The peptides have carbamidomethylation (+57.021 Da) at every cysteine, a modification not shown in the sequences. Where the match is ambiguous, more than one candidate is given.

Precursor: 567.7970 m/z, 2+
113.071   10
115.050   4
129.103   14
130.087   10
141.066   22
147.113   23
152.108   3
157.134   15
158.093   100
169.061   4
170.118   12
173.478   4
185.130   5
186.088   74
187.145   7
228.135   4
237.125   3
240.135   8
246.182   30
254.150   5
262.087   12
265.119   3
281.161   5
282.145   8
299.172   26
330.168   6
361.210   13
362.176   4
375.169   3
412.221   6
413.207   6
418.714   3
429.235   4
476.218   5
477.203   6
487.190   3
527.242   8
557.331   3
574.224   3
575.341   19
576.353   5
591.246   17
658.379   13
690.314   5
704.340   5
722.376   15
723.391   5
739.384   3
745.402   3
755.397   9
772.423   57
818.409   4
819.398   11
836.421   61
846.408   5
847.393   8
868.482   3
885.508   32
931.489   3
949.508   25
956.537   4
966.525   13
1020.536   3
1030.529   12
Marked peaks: 129.103 = y1-18; 130.087 = y1-17; 147.113 = y1; 157.134 = internal AI-28; 158.093 = a2; 169.061 = b2-17; 185.130 = internal AI; 186.088 = b2; 228.135 = internal IN; 246.182 = y2; 262.087 = internal NM(+15.99); 281.161 = b3-18; 282.145 = b3-17; 299.172 = b3; 330.168 = internal K(+86.04)D; 361.210 = y3; 362.176 = internal M(+15.99)K(+86.04); 375.169 = internal INM(+15.99); 418.714 = y6^2; 429.235 = internal K(+86.04)DV; 476.218 = internal NM(+15.99)K(+86.04); 477.203 = internal M(+15.99)K(+86.04)D; 557.331 = y4-18; 575.341 = y4; 591.246 = internal NM(+15.99)K(+86.04)D; 658.379 = y5-64; 722.376 = y5; 772.423 = y6-64; 818.409 = y6-18; 819.398 = y6-17; 836.421 = y6; 885.508 = y7-64; 931.489 = y7-18; 949.508 = y7; 1020.536 = y8
Best hit: NAINM(+15.99)K(+86.04)DVK
ID confidence: 90%
Modifications: oxidation on M5 and hydroxyisobutyrylation on K6; Formula: C47H83N13O17S; Calculated monoisotopic mass: 1133.5751 Da; Mass error: +3.9 ppm; Matched intensity: 77%; Cleavages seen: 8 of 8; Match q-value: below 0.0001; From protein: Synaptotagmin-1 (Syt1, P46096); Residues: 99-107; Taxon: Mus musculus; Residues whose order the peaks leave open: none

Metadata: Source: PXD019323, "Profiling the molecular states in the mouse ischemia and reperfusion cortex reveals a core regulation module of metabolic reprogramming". Sampled organism(s): Mus musculus. Proteins were subjected to digestion with trypsin. The fragmentation method was HCD, and the measurements were made on Q Exactive Plus.